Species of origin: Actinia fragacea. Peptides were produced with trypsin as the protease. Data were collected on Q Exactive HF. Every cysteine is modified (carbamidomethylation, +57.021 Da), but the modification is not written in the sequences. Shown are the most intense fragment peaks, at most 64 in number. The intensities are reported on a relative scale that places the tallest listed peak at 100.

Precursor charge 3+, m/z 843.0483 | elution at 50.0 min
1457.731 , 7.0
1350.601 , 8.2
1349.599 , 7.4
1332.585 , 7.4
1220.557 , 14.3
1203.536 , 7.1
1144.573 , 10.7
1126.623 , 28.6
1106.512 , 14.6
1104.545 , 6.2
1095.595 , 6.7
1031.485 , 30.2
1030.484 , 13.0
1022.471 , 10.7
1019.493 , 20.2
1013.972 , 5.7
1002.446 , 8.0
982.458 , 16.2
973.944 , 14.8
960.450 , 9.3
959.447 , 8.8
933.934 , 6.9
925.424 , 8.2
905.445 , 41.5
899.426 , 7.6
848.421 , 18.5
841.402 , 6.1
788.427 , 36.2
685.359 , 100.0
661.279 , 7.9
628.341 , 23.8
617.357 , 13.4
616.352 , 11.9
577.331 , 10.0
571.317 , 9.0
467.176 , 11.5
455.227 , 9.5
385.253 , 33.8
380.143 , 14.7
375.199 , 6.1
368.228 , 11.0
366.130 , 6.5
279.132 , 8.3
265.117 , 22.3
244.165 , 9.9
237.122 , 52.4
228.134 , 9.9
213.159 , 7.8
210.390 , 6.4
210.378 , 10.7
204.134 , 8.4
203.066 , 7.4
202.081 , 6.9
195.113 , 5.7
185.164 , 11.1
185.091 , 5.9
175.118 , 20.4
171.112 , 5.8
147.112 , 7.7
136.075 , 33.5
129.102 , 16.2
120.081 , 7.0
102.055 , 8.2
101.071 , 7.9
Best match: TYDSPPPYSGIENSNGYGGGEPIR 99%
Molecular formula: C110H159N29O40 | From protein: MAGUK p55 subfamily member 6-like isoform X1 (LOC116295784, A0A6P8HW41) | Protein positions: 118-141 | Neutral mass: 2526.123 Da
Interpreted peaks: 102.055 (imm E), 136.075 (imm Y), 171.112 (internal GI), 175.118 (y1), 185.091 (internal SP), 195.113 (internal PP), 202.081 (internal NS), 203.066 (internal DS), 237.122 (a2), 265.117 (b2), 366.130 (internal YDS), 368.228 (y3-NH3), 380.143 (b3), 385.253 (y3), 455.227 (internal PPPY), 467.176 (b4), 571.317 (y5), 628.341 (y6), 661.279 (b6), 685.359 (y7), 848.421 (y8), 905.445 (y9), 925.424 (y18-NH3++), 933.934 (y18++), 973.944 (y19-NH3++), 982.458 (y19++), 1019.493 (y10), 1022.471 (y20-NH3++), 1106.512 (y11), 1203.536 (y12-NH3), 1220.557 (y12), 1332.585 (y13-NH3), 1349.599 (y13), 1350.601 (y13 13C)